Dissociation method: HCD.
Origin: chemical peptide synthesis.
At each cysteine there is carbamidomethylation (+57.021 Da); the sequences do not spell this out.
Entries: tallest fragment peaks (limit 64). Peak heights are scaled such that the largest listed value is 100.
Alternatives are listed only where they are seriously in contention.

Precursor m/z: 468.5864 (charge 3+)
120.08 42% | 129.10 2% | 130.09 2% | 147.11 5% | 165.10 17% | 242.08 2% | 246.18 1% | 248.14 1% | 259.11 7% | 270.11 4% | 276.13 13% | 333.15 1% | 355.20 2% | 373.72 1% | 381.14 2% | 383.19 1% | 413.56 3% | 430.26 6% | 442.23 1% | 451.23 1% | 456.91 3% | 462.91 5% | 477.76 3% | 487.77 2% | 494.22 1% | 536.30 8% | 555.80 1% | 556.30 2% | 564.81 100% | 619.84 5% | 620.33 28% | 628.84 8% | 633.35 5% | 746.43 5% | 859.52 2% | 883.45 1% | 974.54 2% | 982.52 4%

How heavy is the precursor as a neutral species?
It comes to 1402.737 Da, via (m/z − 1.00728) × 3.

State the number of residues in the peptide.
12 residues.

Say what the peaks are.
m/z 147.11: y(1)
m/z 246.18: y(2)
m/z 633.35: y(5)
m/z 746.43: y(6)
m/z 373.72: y(6)^2
m/z 859.52: y(7)
m/z 430.26: y(7)^2
m/z 974.54: y(8)
m/z 487.77: y(8)^2
m/z 536.30: y(9)^2
m/z 564.81: y(10)^2
m/z 628.84: y(11)^2
m/z 276.13: b(2)
m/z 333.15: b(3)
m/z 129.10: y(1)-18
m/z 130.09: y(1)-17
m/z 555.80: y(10)-18^2
m/z 556.30: y(10)-17^2
m/z 619.84: y(11)-18^2
m/z 259.11: b(2)-17
m/z 248.14: a(2)
m/z 462.91: p-17^3
m/z 270.11: internal GPD
m/z 383.19: internal GPDL
m/z 120.08: immonium F

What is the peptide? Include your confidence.
FQGPDLLCRAVK
Confidence: 99%

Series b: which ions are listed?
b2 and b3.